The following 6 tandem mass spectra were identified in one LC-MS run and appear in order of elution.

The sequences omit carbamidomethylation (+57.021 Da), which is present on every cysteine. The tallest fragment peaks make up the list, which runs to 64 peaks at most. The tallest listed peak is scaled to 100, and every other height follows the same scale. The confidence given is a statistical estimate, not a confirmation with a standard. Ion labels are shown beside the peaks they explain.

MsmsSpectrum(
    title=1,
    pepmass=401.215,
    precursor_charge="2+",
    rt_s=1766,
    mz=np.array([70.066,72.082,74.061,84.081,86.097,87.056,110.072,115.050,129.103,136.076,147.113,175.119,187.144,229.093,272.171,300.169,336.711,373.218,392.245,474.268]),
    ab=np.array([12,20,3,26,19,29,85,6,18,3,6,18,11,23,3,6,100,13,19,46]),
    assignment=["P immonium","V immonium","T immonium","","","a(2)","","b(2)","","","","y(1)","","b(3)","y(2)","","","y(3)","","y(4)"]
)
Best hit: GGNVTTPR
Confidence: confident, 99%
Not ruled out: none found
Share of listed intensity explained: 37%; Bonds covered: 6 of 7; Neutral mass: 800.415 Da

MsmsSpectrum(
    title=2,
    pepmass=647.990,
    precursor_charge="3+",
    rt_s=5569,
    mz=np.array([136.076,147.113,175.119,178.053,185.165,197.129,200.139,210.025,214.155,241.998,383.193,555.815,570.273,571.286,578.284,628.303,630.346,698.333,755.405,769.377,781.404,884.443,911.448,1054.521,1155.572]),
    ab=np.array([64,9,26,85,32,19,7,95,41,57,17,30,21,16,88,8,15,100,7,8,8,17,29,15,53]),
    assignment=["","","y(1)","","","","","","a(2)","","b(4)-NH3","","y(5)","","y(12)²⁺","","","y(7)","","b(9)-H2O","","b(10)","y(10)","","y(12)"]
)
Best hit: QLTGAASSAPFGGVGASGNHR
Confidence: probable, 90%
Not ruled out: none found
Share of listed intensity explained: 46%; Bonds covered: 6 of 20; Neutral mass: 1940.948 Da

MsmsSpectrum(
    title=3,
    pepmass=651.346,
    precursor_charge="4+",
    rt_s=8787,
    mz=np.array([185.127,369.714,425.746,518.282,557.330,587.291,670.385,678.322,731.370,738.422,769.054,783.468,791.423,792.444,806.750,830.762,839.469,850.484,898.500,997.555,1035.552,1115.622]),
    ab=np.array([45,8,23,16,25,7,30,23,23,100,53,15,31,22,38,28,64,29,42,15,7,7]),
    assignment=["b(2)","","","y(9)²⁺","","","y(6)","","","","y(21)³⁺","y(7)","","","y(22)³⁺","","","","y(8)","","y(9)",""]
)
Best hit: IAINGSQEDRAAIEVHDIGLEPVR
Confidence: probable, 90%
Not ruled out: none found
Share of listed intensity explained: 38%; Bonds covered: 6 of 23; Neutral mass: 2601.355 Da

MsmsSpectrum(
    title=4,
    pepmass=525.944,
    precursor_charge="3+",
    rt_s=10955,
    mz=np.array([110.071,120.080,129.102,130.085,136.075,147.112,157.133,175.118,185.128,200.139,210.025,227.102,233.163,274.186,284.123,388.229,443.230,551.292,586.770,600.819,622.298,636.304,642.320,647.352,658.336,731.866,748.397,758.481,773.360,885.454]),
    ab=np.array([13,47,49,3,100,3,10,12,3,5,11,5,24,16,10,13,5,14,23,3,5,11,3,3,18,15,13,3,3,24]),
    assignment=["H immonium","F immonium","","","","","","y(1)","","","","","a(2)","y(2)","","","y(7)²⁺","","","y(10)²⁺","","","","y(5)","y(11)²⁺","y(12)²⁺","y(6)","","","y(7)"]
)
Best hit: IFDTTLHTLMEVR
Confidence: confident, 99%
Not ruled out: none found
Share of listed intensity explained: 41%; Bonds covered: 8 of 12; Neutral mass: 1574.810 Da

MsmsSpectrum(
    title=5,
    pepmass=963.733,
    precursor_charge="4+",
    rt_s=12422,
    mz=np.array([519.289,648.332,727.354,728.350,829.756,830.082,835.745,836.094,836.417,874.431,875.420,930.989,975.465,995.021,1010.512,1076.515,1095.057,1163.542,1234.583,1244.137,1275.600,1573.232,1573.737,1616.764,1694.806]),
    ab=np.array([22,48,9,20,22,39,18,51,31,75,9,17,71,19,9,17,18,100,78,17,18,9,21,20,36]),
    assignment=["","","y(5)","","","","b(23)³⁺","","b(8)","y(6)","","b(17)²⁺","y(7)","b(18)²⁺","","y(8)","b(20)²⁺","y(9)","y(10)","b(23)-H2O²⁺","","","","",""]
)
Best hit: LSEGLHQAIEAKENLNIQAESQTLASTTFQNYFR
Confidence: probable, 90%
Not ruled out: none found
Share of listed intensity explained: 59%; Bonds covered: 11 of 33; Neutral mass: 3850.903 Da

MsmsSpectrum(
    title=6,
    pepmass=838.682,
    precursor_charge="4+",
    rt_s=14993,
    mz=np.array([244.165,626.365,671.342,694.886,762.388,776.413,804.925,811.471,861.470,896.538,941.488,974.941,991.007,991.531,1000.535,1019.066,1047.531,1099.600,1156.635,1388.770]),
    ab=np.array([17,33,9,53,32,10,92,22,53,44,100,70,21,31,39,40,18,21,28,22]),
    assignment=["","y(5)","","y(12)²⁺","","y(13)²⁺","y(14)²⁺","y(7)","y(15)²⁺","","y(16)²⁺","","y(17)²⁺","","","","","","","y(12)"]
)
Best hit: MASLLADELGADALVCLGYPFYAVGKPEKPR
Confidence: probable, 90%
Not ruled out: none found
Share of listed intensity explained: 54%; Bonds covered: 8 of 30; Neutral mass: 3350.699 Da

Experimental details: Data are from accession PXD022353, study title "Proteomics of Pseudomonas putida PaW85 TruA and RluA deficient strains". The sample was sourced from Pseudomonas putida KT2440. Conditions of this sample: strain: PaW85 (KT2440 isogenic); material: whole cells; genotype: wild type; medium: M9 glucose + casamino acids; time: mid-log phase. Digestion: trypsin. Acquisition was done on LTQ Orbitrap XL.